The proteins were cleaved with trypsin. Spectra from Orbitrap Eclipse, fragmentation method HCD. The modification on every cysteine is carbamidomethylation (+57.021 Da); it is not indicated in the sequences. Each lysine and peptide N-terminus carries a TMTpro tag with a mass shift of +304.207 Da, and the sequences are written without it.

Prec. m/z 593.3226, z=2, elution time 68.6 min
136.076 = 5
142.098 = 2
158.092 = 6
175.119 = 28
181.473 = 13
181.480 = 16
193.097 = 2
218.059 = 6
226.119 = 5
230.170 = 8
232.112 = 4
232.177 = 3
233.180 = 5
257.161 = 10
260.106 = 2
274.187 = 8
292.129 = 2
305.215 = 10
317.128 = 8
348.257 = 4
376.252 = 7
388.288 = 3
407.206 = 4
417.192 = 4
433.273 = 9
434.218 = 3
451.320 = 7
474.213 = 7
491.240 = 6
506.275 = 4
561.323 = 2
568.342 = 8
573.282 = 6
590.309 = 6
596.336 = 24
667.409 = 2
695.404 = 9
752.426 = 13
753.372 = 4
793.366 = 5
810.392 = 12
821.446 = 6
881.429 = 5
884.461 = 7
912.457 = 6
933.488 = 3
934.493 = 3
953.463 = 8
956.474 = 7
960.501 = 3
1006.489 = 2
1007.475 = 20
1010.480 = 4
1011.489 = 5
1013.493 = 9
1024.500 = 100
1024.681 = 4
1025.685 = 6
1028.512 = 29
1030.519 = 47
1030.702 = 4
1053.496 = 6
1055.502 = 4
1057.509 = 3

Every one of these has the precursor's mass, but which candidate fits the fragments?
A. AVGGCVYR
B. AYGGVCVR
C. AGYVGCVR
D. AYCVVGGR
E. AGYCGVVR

AGYVGCVR (C).

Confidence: high
Peak assignments:
136.076  imm(Y)
158.092  y1-NH3
175.119  y1
257.161  y2-NH3
274.187  y2
305.215  cleaved tag
317.128  VGC internal
348.257  a1
376.252  b1
417.192  y3-NH3
433.273  b2
434.218  y3
474.213  y4-NH3
491.240  y4
568.342  a3
573.282  y5-NH3
590.309  y5
596.336  b3
667.409  a4
695.404  b4
752.426  b5
753.372  y6
793.366  y7-NH3
810.392  y7
884.461  a6
912.457  b6